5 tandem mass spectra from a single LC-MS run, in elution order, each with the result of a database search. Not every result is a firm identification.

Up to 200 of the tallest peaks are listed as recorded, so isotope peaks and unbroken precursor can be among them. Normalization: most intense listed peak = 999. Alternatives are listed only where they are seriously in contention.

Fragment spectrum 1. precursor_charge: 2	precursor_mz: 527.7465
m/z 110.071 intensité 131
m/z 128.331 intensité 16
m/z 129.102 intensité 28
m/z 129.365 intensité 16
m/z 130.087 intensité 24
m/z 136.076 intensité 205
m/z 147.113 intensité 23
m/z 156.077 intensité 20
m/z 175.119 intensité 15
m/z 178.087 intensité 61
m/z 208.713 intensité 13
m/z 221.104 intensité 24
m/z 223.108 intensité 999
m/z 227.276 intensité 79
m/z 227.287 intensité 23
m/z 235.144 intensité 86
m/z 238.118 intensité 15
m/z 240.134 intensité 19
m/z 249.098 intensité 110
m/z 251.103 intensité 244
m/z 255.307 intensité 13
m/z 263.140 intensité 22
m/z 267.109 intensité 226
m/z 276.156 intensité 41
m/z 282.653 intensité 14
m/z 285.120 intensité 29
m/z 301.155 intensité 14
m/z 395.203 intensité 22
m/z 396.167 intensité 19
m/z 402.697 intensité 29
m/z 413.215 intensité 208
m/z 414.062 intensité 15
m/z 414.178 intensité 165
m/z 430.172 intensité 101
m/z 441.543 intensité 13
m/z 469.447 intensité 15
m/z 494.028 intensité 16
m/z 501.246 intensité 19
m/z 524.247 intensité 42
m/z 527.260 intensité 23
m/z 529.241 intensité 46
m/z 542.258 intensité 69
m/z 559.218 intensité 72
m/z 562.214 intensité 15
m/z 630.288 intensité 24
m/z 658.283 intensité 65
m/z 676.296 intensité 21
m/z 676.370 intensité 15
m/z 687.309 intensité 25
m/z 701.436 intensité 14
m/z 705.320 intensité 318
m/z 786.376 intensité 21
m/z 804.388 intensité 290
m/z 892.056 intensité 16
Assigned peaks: -
Interpretation: unknown

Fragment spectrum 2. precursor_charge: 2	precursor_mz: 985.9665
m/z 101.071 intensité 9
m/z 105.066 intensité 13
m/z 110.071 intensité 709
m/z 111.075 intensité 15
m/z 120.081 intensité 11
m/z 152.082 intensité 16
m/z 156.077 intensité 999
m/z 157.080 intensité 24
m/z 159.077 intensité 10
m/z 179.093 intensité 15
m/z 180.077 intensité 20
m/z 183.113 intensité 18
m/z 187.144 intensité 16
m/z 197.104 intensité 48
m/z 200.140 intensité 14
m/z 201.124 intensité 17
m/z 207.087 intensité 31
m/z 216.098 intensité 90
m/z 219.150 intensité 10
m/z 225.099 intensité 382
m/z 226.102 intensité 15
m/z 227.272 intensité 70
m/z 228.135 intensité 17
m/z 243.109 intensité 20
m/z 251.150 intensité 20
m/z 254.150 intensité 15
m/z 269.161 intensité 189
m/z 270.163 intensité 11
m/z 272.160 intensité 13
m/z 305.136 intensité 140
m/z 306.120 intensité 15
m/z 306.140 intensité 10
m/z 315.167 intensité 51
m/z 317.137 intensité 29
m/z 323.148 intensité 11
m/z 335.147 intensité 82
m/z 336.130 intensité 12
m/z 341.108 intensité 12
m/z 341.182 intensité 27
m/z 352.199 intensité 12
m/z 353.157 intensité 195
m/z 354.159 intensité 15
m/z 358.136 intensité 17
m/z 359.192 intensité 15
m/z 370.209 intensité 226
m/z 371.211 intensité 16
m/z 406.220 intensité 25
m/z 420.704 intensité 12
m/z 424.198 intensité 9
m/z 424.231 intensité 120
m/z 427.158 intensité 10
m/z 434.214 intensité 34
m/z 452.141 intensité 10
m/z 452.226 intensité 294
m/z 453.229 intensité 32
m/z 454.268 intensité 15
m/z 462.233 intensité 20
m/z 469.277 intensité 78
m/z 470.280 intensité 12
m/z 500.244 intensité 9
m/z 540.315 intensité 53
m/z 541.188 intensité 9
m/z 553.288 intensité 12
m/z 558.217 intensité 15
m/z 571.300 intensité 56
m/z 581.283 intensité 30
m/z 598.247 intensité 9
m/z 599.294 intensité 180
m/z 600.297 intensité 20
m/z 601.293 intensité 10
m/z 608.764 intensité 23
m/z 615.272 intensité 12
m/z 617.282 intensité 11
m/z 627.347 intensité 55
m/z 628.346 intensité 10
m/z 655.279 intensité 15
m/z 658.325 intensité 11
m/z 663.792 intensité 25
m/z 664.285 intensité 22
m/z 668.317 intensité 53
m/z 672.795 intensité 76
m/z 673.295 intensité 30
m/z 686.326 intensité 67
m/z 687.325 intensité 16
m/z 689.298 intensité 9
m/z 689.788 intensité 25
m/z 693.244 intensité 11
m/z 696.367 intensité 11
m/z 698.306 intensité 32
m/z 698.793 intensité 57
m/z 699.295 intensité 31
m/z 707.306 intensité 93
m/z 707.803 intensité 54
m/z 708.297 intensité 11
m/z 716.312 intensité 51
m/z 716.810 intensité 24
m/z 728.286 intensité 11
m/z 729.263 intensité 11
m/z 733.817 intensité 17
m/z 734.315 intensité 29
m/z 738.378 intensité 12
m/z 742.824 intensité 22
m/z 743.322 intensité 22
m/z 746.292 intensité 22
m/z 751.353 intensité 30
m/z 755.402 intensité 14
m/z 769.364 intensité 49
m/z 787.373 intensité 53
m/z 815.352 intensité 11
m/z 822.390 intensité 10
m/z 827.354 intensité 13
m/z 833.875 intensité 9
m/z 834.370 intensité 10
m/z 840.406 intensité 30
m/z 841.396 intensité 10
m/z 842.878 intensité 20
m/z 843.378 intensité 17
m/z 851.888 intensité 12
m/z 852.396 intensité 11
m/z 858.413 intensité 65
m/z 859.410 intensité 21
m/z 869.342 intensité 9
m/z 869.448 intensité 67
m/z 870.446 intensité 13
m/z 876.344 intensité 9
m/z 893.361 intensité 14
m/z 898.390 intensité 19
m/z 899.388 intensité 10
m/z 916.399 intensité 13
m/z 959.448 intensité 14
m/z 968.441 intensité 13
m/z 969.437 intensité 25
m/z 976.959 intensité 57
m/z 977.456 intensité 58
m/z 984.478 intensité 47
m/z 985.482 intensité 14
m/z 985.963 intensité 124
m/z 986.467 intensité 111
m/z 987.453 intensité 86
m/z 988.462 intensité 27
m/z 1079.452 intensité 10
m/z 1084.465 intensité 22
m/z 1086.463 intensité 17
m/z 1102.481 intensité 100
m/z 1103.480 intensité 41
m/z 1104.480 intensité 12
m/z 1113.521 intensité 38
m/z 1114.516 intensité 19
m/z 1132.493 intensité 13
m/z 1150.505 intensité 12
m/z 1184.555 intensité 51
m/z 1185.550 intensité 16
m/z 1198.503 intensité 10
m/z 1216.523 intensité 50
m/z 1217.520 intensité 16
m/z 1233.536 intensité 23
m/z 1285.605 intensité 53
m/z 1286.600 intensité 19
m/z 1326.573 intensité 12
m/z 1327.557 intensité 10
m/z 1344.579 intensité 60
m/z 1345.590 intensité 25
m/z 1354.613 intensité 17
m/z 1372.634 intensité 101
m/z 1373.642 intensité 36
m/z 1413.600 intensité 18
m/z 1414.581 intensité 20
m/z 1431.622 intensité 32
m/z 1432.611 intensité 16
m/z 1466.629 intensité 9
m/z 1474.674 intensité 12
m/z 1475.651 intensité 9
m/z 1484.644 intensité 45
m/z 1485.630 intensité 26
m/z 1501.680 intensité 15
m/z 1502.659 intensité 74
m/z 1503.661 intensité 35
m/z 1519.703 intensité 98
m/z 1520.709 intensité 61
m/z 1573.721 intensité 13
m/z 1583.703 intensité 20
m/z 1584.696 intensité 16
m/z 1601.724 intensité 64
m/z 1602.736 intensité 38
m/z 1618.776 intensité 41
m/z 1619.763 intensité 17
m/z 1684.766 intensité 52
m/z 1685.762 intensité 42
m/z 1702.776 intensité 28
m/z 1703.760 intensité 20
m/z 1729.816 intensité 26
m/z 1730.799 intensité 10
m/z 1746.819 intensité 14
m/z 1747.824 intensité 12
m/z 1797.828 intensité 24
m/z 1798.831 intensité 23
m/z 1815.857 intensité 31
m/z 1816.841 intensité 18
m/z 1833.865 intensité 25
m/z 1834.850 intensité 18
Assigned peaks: -
Interpretation: no peptide assigned

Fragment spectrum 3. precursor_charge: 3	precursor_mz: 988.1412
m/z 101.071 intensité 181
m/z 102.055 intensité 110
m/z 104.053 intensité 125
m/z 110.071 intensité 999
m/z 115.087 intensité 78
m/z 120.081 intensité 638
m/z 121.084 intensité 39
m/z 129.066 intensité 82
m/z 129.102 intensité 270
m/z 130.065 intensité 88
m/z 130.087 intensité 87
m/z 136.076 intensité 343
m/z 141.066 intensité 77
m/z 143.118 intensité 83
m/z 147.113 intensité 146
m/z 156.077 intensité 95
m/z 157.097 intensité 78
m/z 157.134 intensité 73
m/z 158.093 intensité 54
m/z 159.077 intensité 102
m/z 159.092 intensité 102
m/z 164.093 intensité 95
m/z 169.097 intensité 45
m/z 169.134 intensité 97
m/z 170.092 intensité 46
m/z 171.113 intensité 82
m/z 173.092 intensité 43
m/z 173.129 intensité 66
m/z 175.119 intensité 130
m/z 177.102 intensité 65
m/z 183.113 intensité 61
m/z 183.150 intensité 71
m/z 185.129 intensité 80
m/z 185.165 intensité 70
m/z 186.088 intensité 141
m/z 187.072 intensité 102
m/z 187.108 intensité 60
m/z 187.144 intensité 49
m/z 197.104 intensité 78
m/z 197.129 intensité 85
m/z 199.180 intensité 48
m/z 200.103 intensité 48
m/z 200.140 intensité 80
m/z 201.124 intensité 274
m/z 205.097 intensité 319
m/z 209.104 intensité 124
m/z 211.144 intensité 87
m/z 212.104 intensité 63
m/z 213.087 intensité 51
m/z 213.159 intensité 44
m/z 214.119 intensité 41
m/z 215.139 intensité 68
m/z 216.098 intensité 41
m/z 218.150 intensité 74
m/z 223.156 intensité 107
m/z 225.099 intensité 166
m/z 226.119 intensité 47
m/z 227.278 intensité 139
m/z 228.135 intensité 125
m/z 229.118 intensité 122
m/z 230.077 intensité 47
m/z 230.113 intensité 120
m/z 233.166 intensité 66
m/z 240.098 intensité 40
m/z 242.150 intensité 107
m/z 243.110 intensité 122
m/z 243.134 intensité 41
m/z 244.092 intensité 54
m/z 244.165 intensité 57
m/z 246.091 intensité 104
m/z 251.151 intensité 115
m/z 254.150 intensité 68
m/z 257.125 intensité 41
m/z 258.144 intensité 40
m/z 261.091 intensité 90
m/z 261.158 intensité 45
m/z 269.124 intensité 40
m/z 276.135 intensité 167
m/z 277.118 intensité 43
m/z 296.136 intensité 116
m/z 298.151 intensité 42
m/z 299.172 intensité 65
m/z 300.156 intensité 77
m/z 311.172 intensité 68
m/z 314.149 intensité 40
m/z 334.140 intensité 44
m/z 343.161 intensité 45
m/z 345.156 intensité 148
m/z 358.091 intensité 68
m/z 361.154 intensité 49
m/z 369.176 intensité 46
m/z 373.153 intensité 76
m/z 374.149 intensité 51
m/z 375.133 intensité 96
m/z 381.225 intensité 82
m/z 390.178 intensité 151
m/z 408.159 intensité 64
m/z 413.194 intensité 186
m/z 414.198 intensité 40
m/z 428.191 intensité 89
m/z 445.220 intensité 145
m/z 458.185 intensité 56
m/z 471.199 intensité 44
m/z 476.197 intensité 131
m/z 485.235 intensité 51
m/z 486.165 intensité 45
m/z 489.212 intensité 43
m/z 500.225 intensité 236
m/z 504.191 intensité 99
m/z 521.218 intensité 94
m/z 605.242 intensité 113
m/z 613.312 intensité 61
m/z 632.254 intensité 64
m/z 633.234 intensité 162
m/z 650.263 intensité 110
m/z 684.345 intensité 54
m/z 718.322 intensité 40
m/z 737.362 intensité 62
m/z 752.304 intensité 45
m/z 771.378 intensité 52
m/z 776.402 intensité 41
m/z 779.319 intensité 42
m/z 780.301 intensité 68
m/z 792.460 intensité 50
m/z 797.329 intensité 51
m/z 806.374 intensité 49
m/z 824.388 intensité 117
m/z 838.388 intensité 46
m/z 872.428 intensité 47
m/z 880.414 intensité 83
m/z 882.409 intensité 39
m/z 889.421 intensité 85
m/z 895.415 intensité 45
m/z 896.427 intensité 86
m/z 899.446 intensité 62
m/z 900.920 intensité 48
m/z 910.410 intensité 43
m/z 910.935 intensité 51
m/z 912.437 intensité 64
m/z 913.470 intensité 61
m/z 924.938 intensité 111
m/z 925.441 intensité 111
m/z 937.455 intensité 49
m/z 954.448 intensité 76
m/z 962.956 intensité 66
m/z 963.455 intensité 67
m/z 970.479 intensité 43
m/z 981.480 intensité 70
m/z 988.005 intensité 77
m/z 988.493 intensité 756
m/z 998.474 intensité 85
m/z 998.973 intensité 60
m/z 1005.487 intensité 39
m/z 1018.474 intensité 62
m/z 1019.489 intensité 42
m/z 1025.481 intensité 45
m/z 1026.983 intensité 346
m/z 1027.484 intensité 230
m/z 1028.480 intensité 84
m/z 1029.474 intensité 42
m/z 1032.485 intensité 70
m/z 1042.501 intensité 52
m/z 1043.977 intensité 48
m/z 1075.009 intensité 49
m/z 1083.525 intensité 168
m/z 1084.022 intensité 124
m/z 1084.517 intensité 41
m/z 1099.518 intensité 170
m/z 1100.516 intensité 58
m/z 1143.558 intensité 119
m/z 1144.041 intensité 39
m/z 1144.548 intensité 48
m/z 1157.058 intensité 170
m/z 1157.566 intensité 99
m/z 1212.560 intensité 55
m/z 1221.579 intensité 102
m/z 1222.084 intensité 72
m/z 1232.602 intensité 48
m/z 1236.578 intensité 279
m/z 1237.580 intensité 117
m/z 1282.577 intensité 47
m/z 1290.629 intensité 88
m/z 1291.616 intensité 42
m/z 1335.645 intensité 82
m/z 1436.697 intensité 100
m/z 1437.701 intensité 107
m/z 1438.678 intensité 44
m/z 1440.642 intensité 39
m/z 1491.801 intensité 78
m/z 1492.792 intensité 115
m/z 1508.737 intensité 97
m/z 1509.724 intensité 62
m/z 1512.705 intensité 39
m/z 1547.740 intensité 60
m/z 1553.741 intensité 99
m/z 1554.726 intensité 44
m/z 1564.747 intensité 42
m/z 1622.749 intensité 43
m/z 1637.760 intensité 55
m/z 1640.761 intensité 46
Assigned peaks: -
Interpretation: no reliable match

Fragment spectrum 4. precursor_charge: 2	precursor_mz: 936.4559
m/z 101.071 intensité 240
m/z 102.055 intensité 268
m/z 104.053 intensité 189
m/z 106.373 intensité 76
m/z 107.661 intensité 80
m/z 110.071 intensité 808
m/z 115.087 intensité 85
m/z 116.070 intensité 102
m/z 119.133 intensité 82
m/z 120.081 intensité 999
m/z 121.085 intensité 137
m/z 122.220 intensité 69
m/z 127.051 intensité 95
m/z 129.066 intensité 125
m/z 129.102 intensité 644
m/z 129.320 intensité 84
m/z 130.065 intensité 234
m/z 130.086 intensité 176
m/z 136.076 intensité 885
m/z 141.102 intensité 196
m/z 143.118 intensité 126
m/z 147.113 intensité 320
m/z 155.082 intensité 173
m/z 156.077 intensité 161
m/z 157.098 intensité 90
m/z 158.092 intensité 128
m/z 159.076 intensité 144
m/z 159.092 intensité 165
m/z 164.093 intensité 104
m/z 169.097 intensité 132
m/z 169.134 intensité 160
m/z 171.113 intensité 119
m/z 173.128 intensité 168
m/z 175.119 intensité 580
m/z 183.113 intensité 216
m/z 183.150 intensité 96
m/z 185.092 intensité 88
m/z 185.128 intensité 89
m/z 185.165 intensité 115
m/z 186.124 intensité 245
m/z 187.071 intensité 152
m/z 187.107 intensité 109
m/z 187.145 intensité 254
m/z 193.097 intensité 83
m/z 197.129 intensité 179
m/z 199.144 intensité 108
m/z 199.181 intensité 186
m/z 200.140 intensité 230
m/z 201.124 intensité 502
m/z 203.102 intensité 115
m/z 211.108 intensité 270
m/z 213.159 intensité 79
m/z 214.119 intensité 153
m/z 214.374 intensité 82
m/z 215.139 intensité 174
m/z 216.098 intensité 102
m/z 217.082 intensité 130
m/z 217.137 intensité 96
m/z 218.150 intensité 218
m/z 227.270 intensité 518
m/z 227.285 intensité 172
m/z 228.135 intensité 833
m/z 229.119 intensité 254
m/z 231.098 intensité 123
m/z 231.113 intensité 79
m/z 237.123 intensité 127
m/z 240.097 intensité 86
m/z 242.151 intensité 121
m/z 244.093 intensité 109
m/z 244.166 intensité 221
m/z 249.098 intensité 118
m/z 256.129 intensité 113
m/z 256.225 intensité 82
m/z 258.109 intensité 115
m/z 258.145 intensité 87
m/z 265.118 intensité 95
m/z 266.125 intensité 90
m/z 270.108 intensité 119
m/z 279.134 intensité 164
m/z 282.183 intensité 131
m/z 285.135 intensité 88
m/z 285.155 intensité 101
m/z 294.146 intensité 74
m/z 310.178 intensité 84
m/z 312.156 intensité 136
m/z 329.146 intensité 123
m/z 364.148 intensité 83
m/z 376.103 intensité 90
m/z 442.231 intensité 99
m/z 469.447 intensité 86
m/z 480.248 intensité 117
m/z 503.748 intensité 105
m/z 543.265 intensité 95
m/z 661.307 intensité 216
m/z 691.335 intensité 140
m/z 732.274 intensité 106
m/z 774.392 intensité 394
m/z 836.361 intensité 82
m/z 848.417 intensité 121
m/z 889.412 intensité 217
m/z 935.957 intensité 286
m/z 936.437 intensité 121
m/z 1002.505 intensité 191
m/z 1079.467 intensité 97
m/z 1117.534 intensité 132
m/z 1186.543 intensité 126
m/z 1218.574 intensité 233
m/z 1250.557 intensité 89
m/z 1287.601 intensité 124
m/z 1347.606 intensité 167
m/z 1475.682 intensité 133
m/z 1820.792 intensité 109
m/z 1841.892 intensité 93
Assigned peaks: -
Interpretation: no peptide assigned

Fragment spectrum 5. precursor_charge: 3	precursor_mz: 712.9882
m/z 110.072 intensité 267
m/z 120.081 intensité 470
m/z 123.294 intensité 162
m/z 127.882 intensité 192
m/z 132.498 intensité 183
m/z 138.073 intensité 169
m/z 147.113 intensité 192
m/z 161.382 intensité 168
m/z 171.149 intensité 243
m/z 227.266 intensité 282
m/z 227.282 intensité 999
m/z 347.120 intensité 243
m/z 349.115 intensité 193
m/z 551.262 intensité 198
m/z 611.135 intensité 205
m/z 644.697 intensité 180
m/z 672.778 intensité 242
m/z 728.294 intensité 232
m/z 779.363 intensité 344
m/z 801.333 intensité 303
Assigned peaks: -
Interpretation: unknown

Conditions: The digestion used trypsin. The technique used to fragment the peptides was HCD.